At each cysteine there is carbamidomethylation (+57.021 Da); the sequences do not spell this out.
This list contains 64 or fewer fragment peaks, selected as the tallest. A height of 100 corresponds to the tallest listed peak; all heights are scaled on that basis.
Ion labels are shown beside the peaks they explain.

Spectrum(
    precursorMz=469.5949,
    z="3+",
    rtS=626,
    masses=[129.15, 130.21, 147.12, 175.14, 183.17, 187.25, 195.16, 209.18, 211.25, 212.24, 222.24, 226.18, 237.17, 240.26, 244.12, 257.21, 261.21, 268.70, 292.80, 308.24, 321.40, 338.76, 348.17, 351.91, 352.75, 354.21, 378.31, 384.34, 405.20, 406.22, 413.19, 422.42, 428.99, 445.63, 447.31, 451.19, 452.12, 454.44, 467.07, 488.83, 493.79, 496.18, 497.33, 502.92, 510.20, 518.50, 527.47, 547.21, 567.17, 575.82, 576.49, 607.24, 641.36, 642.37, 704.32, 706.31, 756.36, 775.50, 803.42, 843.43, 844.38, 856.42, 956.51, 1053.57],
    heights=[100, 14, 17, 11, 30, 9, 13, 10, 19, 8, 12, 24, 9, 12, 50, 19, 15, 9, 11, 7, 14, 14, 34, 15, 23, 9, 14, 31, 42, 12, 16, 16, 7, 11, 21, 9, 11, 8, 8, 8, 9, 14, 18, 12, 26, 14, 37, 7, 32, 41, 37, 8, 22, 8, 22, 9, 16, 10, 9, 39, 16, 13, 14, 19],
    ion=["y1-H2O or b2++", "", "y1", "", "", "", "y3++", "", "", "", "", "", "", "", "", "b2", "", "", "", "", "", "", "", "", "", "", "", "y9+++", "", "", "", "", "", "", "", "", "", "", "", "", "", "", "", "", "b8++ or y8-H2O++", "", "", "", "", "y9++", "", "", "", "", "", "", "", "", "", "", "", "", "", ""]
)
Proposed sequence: QKLEMM(ox)IKELK (confidence 55%); QKLEM(ox)MIKELK (confidence 30%)
Too few site-determining ions to place the modification firmly.
From protein: Ski-like protein (SKIL, P12757)

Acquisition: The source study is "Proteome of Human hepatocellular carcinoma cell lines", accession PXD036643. Species sampled: Homo sapiens. The sample: run type: fraction series; strain: HCCLM3; material: cultured cells; health: hepatocellular carcinoma; medium: DMEM with 10% fetal bovine serum; extract: whole-cell lysate tryptic peptides, high-pH reversed-phase fractionated; fraction: 3. The enzyme used for digestion was trypsin. How were the spectra acquired? On Q Exactive HF, using HCD. Expect fragment mass errors of up to 0.5 m/z.